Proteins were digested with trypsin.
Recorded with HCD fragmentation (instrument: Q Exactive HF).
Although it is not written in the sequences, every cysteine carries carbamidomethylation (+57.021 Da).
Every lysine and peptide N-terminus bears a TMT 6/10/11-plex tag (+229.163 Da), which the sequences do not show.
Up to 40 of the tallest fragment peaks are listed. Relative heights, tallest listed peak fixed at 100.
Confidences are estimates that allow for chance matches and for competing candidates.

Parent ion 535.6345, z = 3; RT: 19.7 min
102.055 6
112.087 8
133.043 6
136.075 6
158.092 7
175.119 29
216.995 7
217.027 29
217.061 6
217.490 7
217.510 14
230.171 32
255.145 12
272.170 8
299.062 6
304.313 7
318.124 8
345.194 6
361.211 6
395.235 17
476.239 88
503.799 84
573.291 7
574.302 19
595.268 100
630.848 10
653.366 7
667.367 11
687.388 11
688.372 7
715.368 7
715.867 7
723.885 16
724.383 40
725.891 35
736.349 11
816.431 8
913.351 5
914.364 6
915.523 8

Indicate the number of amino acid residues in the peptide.
Residue count: 10.

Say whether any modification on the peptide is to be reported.
No modifications to list.

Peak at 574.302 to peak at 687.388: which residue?
The interval measures 113.086 and matches leucine or isoleucine (L/I), residue mass 113.084.

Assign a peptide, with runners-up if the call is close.
1. DTAGLECKPR | almost certain, 99%

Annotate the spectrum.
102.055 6 imm(E)
112.087 8 imm(R-NH3)
133.043 6 imm(C(cam))
136.075 6 ?
158.092 7 y1-NH3
175.119 29 y1
216.995 7 ?
217.027 29 ?
217.061 6 ?
217.490 7 ?
217.510 14 ?
230.171 32 tag ion
255.145 12 y2-NH3
272.170 8 y2
299.062 6 ?
304.313 7 ?
318.124 8 ?
345.194 6 b1
361.211 6 ?
395.235 17 y4++
476.239 88 ?
503.799 84 ?
573.291 7 ?
574.302 19 b4
595.268 100 ?
630.848 10 y9++
653.366 7 ?
667.367 11 b8++
687.388 11 b5
688.372 7 ?
715.368 7 ?
715.867 7 ?
723.885 16 ?
724.383 40 ?
725.891 35 ?
736.349 11 ?
816.431 8 b6
913.351 5 ?
914.364 6 ?
915.523 8 ?

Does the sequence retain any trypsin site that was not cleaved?
No missed cleavages.

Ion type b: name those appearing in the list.
b1, b4, b5, b6 and b8.